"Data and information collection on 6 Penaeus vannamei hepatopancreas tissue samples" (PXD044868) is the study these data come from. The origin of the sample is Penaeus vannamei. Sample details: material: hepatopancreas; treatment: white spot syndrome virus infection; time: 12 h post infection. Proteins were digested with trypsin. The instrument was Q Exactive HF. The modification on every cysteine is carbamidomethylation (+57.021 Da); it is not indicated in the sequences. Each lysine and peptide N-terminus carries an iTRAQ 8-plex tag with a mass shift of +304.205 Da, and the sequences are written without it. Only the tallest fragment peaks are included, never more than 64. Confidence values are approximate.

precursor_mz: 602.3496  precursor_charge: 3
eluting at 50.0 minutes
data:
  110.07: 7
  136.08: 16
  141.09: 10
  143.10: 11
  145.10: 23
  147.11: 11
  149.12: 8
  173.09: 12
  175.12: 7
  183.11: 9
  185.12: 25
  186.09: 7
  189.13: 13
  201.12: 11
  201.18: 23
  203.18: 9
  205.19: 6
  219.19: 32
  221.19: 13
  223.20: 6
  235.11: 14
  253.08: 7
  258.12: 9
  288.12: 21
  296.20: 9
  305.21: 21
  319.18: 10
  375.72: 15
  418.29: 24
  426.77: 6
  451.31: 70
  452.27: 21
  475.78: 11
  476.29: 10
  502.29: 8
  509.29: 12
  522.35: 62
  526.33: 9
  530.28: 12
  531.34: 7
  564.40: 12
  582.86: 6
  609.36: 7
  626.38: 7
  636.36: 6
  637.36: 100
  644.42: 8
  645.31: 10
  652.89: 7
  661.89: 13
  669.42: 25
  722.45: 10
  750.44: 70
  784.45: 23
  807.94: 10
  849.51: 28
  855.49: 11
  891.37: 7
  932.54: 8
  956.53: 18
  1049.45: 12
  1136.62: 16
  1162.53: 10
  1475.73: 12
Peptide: FGQLVTADFAK
Probability correct: 99%
Mass error: -4.1 ppm; Intensity explained: 51%; Bonds covered: 9 of 10; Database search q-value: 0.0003; Protein: Lysosomal Pro-X carboxypeptidase (C7M84_004489, A0A3R7QSV0); Residues: 192-202; Neutral mass: 1804.027 Da; Order not shown by the fragments: F1-G2
Assignments: 173.09 = internal TA; 183.11 = internal VT-H2O; 186.09 = internal GQ; 201.12 = internal VT; 288.12 = internal TAD; 305.21 = cleaved tag; 451.31 = y1; 509.29 = b2; 522.35 = y2; 609.36 = a3; 637.36 = b3; 669.42 = y3; 722.45 = a4; 750.44 = b4; 784.45 = y4; 849.51 = b5; 855.49 = y5; 932.54 = b6-H2O; 956.53 = y6; 1136.62 = b8